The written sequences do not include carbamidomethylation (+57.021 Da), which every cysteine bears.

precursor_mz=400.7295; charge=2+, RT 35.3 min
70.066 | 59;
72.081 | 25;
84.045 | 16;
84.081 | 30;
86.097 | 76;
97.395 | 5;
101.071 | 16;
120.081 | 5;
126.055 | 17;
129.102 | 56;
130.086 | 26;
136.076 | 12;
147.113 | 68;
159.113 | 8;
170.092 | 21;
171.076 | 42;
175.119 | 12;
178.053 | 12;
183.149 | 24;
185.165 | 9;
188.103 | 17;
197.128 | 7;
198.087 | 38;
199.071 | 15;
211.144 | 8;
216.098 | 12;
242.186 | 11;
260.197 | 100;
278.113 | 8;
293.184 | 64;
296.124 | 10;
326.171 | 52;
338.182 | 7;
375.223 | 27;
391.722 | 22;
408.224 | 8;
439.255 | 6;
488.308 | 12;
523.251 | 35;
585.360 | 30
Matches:
1. QSPIDIK	0.50
2. QSPIDLK	0.50
Neutral mass: 799.444 Da
Annotation for the leading candidate: 147.113 is y1; 260.197 is y2; 375.223 is y3; 488.308 is y4; 585.360 is y5; 293.184 is y5^2; 216.098 is b2; 129.102 is y1-H2O; 130.086 is y1-NH3; 242.186 is y2-H2O; 198.087 is b2-H2O; 199.071 is b2-NH3; 296.124 is b3-NH3; 408.224 is b4-H2O; 523.251 is b5-H2O; 101.071 is a1; 188.103 is a2; 391.722 is p-H2O^2; 183.149 is internal PI-CO; 211.144 is internal PI; 326.171 is internal PID; 439.255 is internal PIDI; 70.066 is P immonium; 84.045 is Q-NH3 immonium; 84.081 is K-NH3 immonium; 86.097 is L/I immonium

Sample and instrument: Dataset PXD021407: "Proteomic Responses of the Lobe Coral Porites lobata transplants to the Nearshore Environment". In terms of species, the sample is from Porites lobata. Recorded for this sample: material: coral fragment; extract: host S9 post-mitochondrial protein fraction, tryptic digest. Enzyme: trypsin. Peptides were fragmented with HCD and the spectra were recorded on Q Exactive.